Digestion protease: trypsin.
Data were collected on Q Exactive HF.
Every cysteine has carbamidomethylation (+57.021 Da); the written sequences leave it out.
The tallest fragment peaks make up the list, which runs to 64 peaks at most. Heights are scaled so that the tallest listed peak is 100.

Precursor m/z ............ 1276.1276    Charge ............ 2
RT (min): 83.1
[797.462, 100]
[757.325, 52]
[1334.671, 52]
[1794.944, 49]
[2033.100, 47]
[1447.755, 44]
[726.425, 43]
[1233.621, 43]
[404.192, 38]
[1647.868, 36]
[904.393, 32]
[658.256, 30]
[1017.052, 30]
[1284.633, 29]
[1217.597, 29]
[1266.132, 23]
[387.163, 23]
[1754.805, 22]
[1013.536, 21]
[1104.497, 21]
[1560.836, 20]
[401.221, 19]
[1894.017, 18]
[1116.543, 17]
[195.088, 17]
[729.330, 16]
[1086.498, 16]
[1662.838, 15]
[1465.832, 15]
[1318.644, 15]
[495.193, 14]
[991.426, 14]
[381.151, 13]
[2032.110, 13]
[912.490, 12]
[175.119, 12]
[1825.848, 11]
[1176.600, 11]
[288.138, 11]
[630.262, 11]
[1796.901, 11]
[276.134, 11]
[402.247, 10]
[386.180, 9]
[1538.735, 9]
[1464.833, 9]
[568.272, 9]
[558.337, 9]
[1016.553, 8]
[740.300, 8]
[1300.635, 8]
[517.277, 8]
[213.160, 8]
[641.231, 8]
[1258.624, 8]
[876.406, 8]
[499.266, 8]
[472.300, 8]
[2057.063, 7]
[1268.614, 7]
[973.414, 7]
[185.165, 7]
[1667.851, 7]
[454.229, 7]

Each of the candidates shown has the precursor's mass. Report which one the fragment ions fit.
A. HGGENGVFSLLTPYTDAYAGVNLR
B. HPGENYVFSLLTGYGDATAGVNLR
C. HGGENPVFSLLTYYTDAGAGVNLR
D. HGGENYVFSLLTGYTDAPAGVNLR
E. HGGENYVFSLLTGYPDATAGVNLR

Choice D, HGGENYVFSLLTGYTDAPAGVNLR.

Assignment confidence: confident
Fragment ions:
175.119,y(1)
195.088,b(2)
381.151,b(4)
402.247,y(3)
495.193,b(5)
558.337,y(5)
630.262,a(6)
641.231,b(6)-NH3
658.256,b(6)
726.425,y(7)
729.330,a(7)
740.300,b(7)-NH3
757.325,b(7)
797.462,y(8)
904.393,b(8)
912.490,y(9)
973.414,b(9)-H2O
991.426,b(9)
1013.536,y(10)
1086.498,b(10)-H2O
1176.600,y(11)
1217.597,b(11)
1233.621,y(12)
1300.635,b(12)-H2O
1318.644,b(12)
1334.671,y(13)
1447.755,y(14)
1538.735,b(14)
1560.836,y(15)
1647.868,y(16)
1754.805,b(16)
1794.944,y(17)
1825.848,b(17)
1894.017,y(18)
2057.063,y(19)